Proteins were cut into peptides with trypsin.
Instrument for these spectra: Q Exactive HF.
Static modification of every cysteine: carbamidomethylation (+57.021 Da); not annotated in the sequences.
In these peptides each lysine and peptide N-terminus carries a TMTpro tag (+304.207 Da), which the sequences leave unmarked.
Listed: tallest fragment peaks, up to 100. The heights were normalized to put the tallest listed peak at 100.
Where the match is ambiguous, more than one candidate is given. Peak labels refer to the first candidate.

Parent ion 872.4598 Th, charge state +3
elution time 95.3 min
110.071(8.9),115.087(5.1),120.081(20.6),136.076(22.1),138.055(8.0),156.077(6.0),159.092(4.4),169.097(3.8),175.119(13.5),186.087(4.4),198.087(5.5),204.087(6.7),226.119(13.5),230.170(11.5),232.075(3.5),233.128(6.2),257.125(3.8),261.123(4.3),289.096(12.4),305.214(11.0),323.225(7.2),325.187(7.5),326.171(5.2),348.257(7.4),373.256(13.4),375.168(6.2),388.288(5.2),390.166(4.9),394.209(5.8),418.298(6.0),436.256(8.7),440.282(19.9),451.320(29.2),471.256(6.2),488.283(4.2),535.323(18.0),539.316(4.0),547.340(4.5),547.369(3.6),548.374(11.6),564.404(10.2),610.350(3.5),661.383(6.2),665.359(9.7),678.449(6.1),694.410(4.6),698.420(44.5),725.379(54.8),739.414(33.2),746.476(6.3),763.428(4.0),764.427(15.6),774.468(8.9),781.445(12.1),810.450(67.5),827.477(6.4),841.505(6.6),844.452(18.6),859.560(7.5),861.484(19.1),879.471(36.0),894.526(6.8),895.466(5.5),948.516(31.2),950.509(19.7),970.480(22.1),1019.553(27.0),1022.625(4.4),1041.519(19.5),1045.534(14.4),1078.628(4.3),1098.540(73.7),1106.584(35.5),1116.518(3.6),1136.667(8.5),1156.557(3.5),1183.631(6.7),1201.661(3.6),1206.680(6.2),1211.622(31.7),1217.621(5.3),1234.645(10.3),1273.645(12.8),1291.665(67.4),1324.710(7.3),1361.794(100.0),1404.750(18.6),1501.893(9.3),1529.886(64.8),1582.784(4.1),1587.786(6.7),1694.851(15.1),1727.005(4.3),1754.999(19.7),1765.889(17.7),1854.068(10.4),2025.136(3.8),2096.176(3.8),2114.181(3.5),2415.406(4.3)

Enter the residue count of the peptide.
Length: 22 residues.

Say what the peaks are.
175.12,y1
373.26,y3
488.28,y4
698.42,y6
861.48,y7
948.52,y8
1019.55,y9
1106.58,y10
1234.65,y11
1291.67,y12
1404.75,y13
436.26,b1
535.32,b2
739.41,b4
810.45,b5
970.48,b6
1041.52,b7
1098.54,b8
1211.62,b9
1324.71,b10
471.26,y4-NH3
844.45,y7-NH3
1217.62,y11-NH3
1273.65,y12-H2O
1183.63,a9
186.09,int(GQ)
232.08,int(AC)
233.13,int(YP-CO)
261.12,int(YP)
289.10,int(GAC)
326.17,int(PLD)
120.08,imm F
136.08,imm Y
305.21,intact tag

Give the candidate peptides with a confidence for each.
* MVFGACAGLIGQSASYPLDVVR - 99%